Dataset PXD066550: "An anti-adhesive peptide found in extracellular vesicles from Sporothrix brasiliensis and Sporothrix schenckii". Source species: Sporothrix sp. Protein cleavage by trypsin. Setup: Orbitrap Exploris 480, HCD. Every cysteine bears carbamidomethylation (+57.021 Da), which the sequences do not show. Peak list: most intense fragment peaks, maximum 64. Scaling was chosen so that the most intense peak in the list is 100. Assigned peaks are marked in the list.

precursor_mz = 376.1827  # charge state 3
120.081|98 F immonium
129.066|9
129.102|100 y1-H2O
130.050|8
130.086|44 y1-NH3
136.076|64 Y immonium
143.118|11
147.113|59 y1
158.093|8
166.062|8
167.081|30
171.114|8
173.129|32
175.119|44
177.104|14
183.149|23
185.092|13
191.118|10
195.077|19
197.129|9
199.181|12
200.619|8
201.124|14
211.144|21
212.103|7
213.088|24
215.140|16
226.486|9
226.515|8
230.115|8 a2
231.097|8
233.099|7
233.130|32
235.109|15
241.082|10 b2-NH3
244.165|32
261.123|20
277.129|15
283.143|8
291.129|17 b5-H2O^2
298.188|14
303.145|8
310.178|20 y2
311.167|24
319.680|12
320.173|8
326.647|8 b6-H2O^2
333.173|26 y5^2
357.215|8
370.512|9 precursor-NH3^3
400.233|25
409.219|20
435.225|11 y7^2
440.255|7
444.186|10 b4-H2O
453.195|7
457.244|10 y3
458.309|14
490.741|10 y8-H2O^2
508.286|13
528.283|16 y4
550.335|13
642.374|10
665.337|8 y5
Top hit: QEGFHAFYK
Assignment confidence: 0.99
Mods: none; Chemical formula: C54H71N13O14; Calculated mass: 1125.5243 Da; Precursor error: +1.7 ppm; Bonds covered: 6 of 8; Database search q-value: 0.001; Precursor neutral mass: 1125.526 Da; Residues whose order the peaks leave open: Q1-E2, G3-F4